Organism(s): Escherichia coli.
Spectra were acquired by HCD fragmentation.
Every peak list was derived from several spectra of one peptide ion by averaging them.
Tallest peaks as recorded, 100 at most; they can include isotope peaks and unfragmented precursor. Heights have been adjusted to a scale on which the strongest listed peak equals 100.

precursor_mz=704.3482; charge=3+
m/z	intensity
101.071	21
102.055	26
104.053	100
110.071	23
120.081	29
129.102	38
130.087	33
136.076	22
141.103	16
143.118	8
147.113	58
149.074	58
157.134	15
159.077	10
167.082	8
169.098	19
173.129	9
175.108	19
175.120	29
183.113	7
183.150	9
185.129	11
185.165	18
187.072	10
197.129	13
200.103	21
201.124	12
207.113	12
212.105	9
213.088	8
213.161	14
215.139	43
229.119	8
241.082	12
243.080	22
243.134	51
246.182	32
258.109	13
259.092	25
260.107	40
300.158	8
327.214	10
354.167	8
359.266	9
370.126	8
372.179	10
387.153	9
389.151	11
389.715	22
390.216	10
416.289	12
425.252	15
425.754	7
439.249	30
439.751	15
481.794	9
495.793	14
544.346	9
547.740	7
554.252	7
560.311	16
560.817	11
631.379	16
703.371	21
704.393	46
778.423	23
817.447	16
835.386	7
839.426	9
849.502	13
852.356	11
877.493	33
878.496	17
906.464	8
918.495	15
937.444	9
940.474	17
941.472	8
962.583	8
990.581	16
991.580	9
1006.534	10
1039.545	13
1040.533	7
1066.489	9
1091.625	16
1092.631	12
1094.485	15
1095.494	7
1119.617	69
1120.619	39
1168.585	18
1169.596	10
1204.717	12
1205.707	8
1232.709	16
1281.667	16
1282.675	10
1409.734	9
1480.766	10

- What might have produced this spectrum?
  MQEEIAQLEVTGESGAGLVK and a sodium ion in place of a proton (+21.982 Da), position not fixed by the fragments, firm

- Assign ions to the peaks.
  y1 147.113 | y2 246.182 | y3 359.266 | y4 416.289 | y6 544.346 | y7 631.379 | y9 817.447 | y10 918.495 | y12 1168.585 | y13 1281.667 | y14 1409.734 | y15 1480.766 | b2 260.107 | b3 389.151 | b9 1094.485 | y1-H2O 129.102 | y1-NH3 130.087 | b2-NH3 243.080 | a9 1066.489 | internal EEI-H2O 354.167 | internal EEI 372.179 | internal QEE 387.153 | immonium Q 101.071 | immonium E 102.055 | immonium M 104.053 | b9 iso1 1095.494 | y12 iso1 1169.596 | y13 iso1 1282.675

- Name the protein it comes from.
  Nucleoid-associated protein YbaB (ybaB, P0A8B5), residues 24 to 43.

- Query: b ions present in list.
  b2, b3 and b9.

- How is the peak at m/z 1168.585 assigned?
  Assignment for m/z 1168.585: y12, i.e. the last 12 residues (EVTGESGAGLVK), charge 1+.

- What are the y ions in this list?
  y1, y2, y3, y4, y6, y7, y9, y10, y12, y13, y14 and y15.